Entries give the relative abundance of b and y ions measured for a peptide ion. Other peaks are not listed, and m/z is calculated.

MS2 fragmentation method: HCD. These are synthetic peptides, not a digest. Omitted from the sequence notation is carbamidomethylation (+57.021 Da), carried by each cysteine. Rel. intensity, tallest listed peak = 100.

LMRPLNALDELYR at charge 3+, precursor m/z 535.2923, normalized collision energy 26
695.336 ... 100 = y5
796.450 ... 51 = b7
398.729 ... 48 = b7^2
580.309 ... 24 = y4
363.210 ... 18 = b6^2
725.413 ... 18 = b6
808.420 ... 18 = y6
451.266 ... 16 = y3
455.271 ... 13 = b8^2
680.373 ... 13 = y11^2
338.182 ... 11 = y2
745.893 ... 10 = y12^2
611.370 ... 7 = b5
404.714 ... 6 = y6^2
512.784 ... 6 = b9^2
909.534 ... 6 = b8
879.457 ... 5 = y7
175.119 ... 4 = y1
348.172 ... 4 = y5^2
401.233 ... 4 = b3
245.132 ... 3 = b2
577.305 ... 3 = b10^2
201.120 ... 2 = b3^2
1024.561 ... 2 = b9
440.232 ... 1 = y7^2
602.322 ... 1 = y10^2
1153.603 ... 1 = b10

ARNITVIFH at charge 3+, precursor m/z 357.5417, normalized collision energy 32
156.077 ... 100 = y1
342.188 ... 51 = b3
303.145 ... 37 = y2
455.272 ... 21 = b4
416.229 ... 12 = y3
228.146 ... 11 = b2
556.320 ... 8 = b5
278.664 ... 7 = b5^2
515.298 ... 7 = y4
655.389 ... 2 = b6
616.345 ... 1 = y5

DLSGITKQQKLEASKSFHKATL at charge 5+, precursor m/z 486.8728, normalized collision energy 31
487.280 ... 100 = y13^3
649.034 ... 66 = y17^3
229.118 ... 39 = b2
132.102 ... 32 = y1
666.370 ... 26 = y12^2
609.828 ... 24 = y11^2
545.306 ... 21 = y10^2
615.351 ... 21 = y16^3
233.150 ... 18 = y2
402.224 ... 16 = y7^2
705.736 ... 16 = y19^3
466.272 ... 11 = y8^2
569.341 ... 11 = y5
686.728 ... 11 = y18^3
432.282 ... 8 = y4
444.582 ... 8 = y12^3
803.441 ... 8 = y7
358.708 ... 5 = y6^2
509.788 ... 5 = y9^2
550.309 ... 5 = b10^2
572.653 ... 5 = y15^3
716.409 ... 5 = y6
734.746 ... 5 = y20^3
858.476 ... 5 = y15^2
529.967 ... 3 = y14^3

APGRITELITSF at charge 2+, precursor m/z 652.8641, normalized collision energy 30
951.562 ... 100 = b9
253.118 ... 89 = y2
838.478 ... 78 = b8
419.743 ... 48 = b8^2
166.086 ... 47 = y1
1052.610 ... 33 = b10
354.166 ... 32 = y3
725.394 ... 24 = b7
526.809 ... 21 = b10^2
476.285 ... 17 = b9^2
363.201 ... 6 = b7^2
1139.642 ... 6 = b11
495.304 ... 4 = b5
596.352 ... 4 = b6
169.097 ... 3 = b2
382.220 ... 3 = b4
467.250 ... 3 = y4
570.325 ... 3 = b11^2
617.346 ... 2 = y11^2
1136.631 ... 2 = y10

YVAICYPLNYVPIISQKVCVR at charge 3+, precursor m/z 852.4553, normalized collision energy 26
893.506 ... 100 = y15^2
1199.693 ... 78 = y10
1055.053 ... 57 = y17^2
334.176 ... 56 = b3
975.037 ... 51 = y16^2
263.139 ... 35 = b2
1147.113 ... 26 = y19^2
600.350 ... 19 = y10^2
1111.595 ... 18 = y18^2
447.260 ... 10 = b4
876.472 ... 10 = y7
1298.761 ... 10 = y11
788.437 ... 9 = y13^2
607.291 ... 7 = b5
989.556 ... 6 = y8
770.354 ... 5 = b6
731.416 ... 4 = y12^2
844.979 ... 4 = y14^2
1094.534 ... 4 = b9
1461.825 ... 4 = y12
434.218 ... 3 = y3
533.286 ... 3 = y4
649.884 ... 3 = y11^2
789.440 ... 3 = y6
1257.597 ... 3 = b10
1575.868 ... 3 = y13
1786.004 ... 3 = y15
175.119 ... 2 = y1
661.381 ... 2 = y5
1102.640 ... 2 = y9
1688.952 ... 1 = y14

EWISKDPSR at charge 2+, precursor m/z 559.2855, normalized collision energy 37
359.204 ... 100 = y3
689.358 ... 45 = y6
802.442 ... 24 = y7
316.129 ... 18 = b2
175.119 ... 11 = y1
474.231 ... 10 = y4
602.326 ... 8 = y5
345.182 ... 5 = y6^2
401.725 ... 3 = y7^2
301.666 ... 2 = y5^2
494.764 ... 2 = y8^2
759.367 ... 2 = b6
262.151 ... 1 = y2
429.213 ... 1 = b3